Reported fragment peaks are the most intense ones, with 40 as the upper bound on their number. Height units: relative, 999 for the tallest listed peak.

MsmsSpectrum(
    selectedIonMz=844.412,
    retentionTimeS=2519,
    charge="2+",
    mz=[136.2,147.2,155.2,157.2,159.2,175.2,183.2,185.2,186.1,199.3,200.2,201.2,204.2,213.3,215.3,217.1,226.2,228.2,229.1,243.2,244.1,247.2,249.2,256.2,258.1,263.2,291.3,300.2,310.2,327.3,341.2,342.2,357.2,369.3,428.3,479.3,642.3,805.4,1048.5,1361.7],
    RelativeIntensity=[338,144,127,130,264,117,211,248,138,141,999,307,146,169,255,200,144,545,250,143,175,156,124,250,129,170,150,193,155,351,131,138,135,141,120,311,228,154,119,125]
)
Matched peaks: {"147.2": "y1 +K", "204.2": "y2 +G", "291.3": "y3 +S", "479.3": "y5 +ST", "642.3": "y6 +Y", "805.4": "y7 +Y", "1048.5": "y9 +DQ", "1361.7": "y12 +EAL", "228.2": "b2 +NL", "327.3": "b3 +V", "310.2": "b3-NH3", "200.2": "a2", "428.3": "a4", "136.2": "immonium Y"}
Ranking:
  NLVEALDQYYSTSGK (prob. 99%)
PTMs: none; Formula: C74H114N18O27; Calculated monoisotopic mass: 1686.8101 Da; Share of listed intensity explained: 46%; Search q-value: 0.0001; Protein's organism: Apis mellifera; Stretches of unproven order: N1-L2, E4-L6, D7-Q8, S11-T12

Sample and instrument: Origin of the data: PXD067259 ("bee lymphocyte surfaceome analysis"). The sample originates from Apis mellifera. Hemolymph hemocytes pelleted, washed with EDTA-DPBS or EDTA-ABC, cell-surface shaving with trypsin 1 h at 37°C, supernatant further digested 16 h, Omix tip cleanup; nano LC (uPAC column) on Orbitrap Exploris 240, 60 min DDA shotgun. Sample details: material: hemocytes; extract: cell-surface tryptic shaving peptides. Peptides were generated by digestion with trypsin. The instrument in this experiment was Orbitrap Exploris 240; ions were fragmented by HCD. Fragment m/z values are accurate only to about 0.5.